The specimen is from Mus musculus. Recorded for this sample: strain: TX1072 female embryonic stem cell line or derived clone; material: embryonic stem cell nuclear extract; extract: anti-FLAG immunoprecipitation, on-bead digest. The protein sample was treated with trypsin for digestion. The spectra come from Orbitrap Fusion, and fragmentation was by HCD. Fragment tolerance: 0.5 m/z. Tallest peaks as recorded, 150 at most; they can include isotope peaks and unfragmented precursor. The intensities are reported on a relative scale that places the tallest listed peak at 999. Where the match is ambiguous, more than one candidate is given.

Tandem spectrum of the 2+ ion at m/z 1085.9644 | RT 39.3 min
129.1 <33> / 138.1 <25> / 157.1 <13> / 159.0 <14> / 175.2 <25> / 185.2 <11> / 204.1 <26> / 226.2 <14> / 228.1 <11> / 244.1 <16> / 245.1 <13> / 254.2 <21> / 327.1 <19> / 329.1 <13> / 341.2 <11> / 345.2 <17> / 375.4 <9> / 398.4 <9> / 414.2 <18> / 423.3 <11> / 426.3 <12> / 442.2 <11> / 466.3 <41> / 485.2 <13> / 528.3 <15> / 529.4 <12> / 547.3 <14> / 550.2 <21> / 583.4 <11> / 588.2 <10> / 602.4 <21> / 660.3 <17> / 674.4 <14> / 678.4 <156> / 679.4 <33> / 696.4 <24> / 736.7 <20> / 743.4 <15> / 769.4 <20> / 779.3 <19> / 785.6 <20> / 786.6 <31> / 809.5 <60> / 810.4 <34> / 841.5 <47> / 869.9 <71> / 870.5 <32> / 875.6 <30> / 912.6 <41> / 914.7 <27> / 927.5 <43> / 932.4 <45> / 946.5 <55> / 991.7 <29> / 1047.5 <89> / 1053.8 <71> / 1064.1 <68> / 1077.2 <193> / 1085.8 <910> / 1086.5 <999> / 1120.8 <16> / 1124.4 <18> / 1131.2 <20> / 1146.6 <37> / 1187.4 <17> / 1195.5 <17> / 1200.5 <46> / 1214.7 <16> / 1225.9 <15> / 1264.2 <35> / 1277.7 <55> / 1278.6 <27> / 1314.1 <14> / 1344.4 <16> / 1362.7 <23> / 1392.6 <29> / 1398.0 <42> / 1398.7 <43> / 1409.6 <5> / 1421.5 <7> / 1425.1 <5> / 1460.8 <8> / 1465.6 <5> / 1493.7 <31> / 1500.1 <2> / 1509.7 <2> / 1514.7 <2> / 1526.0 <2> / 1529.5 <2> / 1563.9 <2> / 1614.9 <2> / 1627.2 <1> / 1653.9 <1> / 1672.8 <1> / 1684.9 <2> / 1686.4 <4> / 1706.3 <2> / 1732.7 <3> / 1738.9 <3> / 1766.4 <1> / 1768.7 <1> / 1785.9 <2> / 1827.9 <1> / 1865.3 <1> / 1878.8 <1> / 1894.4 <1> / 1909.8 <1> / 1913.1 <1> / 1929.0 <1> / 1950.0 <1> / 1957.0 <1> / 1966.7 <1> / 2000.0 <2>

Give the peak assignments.
- y3 +RYK, 466.3
- y5 +PD, 678.4
- y6 +M, 809.5
- y7 +H, 946.5
- y8 +T, 1047.5
- y9 +V, 1146.6
- y10 +M, 1277.7
- y11 +D, 1392.6
- y12 +T, 1493.7
- y14²⁺ +NM, 869.9
- y15²⁺ +D, 927.5
- b5, 547.3
- b7 +MT, 779.3
- b10 +DMV, 1124.4
- b12 +TH, 1362.7
- y1-H2O, 129.1
- a13, 1465.6
- p-H2O²⁺, 1077.2
- y5 isotope, 679.4
- y6 isotope, 810.4
- y10 isotope, 1278.6

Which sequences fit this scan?
1. TSEDNMTDMVTHMPDRYK - 99%

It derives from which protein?
Rho GTPase-activating protein 23 (Arhgap23, Q69ZH9), residues 1063 to 1080.

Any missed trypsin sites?
1 missed, following R16.